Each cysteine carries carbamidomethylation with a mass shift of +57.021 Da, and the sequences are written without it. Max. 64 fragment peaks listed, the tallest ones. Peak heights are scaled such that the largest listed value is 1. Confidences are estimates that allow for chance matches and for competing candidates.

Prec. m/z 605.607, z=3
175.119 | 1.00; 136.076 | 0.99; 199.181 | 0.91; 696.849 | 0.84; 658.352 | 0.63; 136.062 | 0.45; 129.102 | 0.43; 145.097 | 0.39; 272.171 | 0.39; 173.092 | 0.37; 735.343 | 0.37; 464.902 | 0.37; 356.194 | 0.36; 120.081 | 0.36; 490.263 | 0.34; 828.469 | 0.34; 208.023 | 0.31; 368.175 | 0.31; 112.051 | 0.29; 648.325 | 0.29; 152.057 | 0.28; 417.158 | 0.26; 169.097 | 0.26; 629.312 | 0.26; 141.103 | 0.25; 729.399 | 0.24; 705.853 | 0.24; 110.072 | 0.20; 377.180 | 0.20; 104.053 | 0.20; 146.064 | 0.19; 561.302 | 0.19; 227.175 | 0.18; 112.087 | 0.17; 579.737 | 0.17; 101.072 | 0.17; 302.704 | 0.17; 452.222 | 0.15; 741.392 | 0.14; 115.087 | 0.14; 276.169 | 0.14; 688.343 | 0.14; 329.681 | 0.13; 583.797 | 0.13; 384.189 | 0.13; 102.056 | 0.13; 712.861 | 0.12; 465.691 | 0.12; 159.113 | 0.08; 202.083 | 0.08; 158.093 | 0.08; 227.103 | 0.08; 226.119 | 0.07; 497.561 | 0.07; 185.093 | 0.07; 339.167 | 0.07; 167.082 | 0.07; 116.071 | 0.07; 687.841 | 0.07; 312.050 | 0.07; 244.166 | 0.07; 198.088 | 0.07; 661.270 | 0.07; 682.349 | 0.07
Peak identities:
- y1+, 175.12
- a2+, 199.18
- y6+, 658.35
- y4+, 490.26
- y3+, 377.18
- y5+, 561.30
- b2+, 227.18
- immonium R-NH3, 112.09
- y7-H3PO4+, 741.39
- y6++, 329.68
- immonium E, 102.06
- y1-NH3+, 158.09
What it could be:
- LLPES(ph)RAET(ph)PAISDR (secure, 99%)
Matched intensity: 26%
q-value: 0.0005
Protein: Kinesin heavy chain (kin, P48467)
Precursor neutral mass: 1813.799 Da
Order taken from the database: P3-T9, S13-D14

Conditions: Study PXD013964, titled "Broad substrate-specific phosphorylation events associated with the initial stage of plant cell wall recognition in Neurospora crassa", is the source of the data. Species sampled: Neurospora crassa. The sample: strain: FGSC 2489; genotype: wild type; medium: Vogel's salts, pre-grown on 2% sucrose; treatment: D-xylose; dose: 2 mM; time: 2 minute; extract: IMAC phosphopeptide enrichment. Enzyme: trypsin. Measurements were performed with Q Exactive as the instrument.